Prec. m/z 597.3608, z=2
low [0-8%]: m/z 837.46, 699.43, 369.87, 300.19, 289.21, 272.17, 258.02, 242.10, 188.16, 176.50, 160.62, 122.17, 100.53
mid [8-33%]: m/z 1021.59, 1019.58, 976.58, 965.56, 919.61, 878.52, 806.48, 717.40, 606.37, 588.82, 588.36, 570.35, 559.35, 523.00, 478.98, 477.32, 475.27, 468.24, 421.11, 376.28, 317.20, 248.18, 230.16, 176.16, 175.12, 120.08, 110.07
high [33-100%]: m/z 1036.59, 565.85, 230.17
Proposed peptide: (+229.16)-TGSLETK(+229.16), probable
Mods: a TMT 6/10/11-plex tag on the N-terminus and a TMT 6/10/11-plex tag on K7 | Molecular formula: C46[13C]8H94N10[15N]2O17 | Mass error: +0.1 ppm | Bond coverage: 5 of 6 | Neutral mass: 1192.707 Da
Marked peaks: [(230.17, "whole tag"), (376.28, "y1"), (475.27, "b3"), (477.32, "y2"), (570.35, "b4-H2O"), (588.36, "b4"), (606.37, "y3"), (717.40, "b5"), (806.48, "y5")]

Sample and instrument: The sample under study is from Canis lupus familiaris. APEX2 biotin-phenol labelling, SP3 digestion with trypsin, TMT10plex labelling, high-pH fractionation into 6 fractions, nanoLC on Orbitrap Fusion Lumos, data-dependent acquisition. The sample: strain: MDCK-II. Digest: trypsin. Run on Orbitrap Fusion Lumos.